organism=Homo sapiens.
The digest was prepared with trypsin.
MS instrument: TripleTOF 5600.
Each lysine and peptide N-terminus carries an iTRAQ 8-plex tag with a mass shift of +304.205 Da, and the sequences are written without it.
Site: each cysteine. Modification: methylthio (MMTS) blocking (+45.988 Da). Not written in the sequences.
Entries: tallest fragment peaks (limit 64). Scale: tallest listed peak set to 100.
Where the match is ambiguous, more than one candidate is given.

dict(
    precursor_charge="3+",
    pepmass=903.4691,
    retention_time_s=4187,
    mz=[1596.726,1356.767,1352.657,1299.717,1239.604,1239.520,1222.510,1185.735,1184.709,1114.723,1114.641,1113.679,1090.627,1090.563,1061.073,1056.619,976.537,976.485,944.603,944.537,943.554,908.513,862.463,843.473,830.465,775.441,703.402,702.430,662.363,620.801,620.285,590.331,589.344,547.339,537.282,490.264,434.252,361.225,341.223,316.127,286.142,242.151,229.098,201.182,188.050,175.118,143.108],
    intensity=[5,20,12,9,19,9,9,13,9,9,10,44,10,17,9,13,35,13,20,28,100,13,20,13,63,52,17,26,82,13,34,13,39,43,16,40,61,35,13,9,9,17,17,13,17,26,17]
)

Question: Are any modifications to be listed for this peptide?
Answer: None.

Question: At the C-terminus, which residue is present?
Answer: Arginine (R).

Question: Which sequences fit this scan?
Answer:
#1 ELDLSNNCLGDAGILQLVESVR, probability 99%

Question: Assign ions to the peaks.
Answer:
175.118 y1
242.151 int LQ
316.127 int SNN
361.225 y3
434.252 b1
490.264 y4
547.339 b2
662.363 b3
775.441 b4
830.465 y7
943.554 y8
976.537 b6
1090.563 b7
1113.679 y10
1184.709 y11
1299.717 y12
1352.657 b9
1356.767 y13